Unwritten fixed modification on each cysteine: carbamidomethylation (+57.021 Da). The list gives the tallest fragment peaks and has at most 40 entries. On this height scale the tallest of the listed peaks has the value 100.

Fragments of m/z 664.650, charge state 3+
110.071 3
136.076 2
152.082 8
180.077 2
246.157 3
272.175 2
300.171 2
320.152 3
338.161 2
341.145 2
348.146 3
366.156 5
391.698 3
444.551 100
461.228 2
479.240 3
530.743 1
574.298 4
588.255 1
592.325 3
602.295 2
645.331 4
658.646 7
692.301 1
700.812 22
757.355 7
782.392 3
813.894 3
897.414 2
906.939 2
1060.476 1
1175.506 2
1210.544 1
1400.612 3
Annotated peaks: 110.071 is H immonium, 136.076 is Y immonium, 152.082 is a1, 180.077 is b1, 246.157 is y2, 272.175 is internal WI-28, 300.171 is internal WI, 338.161 is a2, 341.145 is internal PQD, 348.146 is b2-18, 366.156 is b2, 391.698 is y7^2, 461.228 is b3-18, 479.240 is b3, 530.743 is y9^2, 574.298 is y5, 588.255 is y10^2, 592.325 is b4, 645.331 is y6, 658.646 is precursor-18^3, 692.301 is y12-17^2, 700.812 is y12^2, 757.355 is y13^2, 782.392 is y7, 813.894 is y14^2, 897.414 is y8, 906.939 is y15^2, 1060.476 is y9, 1175.506 is y10, 1210.544 is b9, 1400.612 is y12
Assignment: [Acetyl]-HWILPQDYDHAQAEAR (prob. 99%)
PTMs: acetylation on the N-terminus; Elemental formula: C89H126N26O27; Calculated monoisotopic mass: 1990.9286 Da; Cleavages seen: 11 of 15; Source protein: Reticulocalbin-1 (RCN1, Q15293); Taxon: Homo sapiens; Measured neutral mass: 1990.928 Da; Residues whose order the peaks leave open: P5-Q6, Q12-E14, A15-R16

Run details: This sample is of Homo sapiens origin. Cleaved with trypsin. Fragmentation mode: HCD.